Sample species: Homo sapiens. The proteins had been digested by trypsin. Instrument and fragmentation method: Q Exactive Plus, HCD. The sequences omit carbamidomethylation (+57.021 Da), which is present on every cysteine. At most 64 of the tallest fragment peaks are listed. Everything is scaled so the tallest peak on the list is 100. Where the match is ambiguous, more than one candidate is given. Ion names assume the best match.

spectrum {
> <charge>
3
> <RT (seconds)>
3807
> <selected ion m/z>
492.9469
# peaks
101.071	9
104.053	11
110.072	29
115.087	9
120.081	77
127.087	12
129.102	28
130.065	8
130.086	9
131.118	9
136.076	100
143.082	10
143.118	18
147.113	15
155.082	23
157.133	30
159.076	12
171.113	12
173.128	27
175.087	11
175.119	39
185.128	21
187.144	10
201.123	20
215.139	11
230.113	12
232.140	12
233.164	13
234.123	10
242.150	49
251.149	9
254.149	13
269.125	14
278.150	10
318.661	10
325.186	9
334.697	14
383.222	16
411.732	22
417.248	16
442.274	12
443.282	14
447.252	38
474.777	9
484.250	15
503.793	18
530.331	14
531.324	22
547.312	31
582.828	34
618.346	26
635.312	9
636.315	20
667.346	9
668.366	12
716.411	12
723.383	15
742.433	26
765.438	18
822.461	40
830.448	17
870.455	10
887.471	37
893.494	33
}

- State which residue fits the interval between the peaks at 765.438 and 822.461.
  The residue matching the gap of 57.023 is glycine (G), residue mass 57.021.

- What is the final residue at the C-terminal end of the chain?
  That is arginine (R).

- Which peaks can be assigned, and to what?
    242.150 b3+
  822.461 y8+
  175.119 y1+
  447.252 y9++
  582.828 y12++
  893.494 y9+
  547.312 y11++
  110.072 imm. H
  618.346 y13++
  531.324 y5+
  411.732 y8++
  503.793 y10++
  765.438 y7+
  383.222 y7++
  334.697 y6++
  232.140 y2+
  230.113 int(AAS)
  101.071 a2+

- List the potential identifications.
  AGLAASLAGPHSIVGR, 0.99

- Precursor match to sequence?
  The calculated value is m/z 492.9476, and the resulting error is -1.3 ppm.

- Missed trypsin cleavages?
  No, none.

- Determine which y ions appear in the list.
  y1, y2, y5, y6, y7, y8, y9, y10, y11, y12 and y13.

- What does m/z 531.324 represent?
  The ion y5+ accounts for m/z 531.324: the last 5 residues (SIVGR), charge 1+.